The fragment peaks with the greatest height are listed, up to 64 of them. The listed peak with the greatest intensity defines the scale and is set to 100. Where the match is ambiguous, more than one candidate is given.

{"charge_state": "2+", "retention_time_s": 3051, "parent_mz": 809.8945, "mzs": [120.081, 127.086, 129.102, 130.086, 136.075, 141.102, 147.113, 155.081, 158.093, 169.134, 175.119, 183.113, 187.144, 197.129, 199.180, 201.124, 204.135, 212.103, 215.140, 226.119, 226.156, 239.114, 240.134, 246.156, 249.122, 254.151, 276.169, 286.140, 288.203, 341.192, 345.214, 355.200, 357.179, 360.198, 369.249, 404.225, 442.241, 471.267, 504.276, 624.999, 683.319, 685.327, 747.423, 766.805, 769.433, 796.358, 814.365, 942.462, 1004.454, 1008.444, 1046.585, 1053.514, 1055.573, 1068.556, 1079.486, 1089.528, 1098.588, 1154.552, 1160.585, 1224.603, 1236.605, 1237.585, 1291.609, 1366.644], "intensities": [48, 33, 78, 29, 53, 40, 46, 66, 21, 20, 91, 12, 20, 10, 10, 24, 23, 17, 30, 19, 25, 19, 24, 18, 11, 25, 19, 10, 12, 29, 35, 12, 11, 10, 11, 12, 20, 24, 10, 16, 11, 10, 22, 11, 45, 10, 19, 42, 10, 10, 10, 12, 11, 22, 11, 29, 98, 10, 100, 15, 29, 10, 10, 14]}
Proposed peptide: GPVEFFKEQDTHGK - 99%
Molecular formula: C73H107N19O23; Theoretical neutral mass: 1617.7787 Da; Error: -2.6 ppm; From protein: LTD domain-containing protein (A0A5K4FFR4); Position in protein: 461-474; Neutral mass: 1617.774 Da; Residues the ladder does not order: G1-P2, Q9-D10
Fragment ions:
Imm-F	120.081
a2	127.086
y1-H2O	129.102
y1-NH3	130.086
y1	147.113
b2	155.081
y2	204.135
a3	226.156
b3	254.151
y3	341.192
y4	442.241
y11^2	683.319
y6	685.327
y7-H2O	796.358
y7	814.365
y8	942.462
y9	1089.528
y10	1236.605

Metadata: Sample from Schistosoma mansoni. Sample details: material: male posterior third (back end); time: adult, 45 days after mouse infection; sex: male. The sample was digested using trypsin.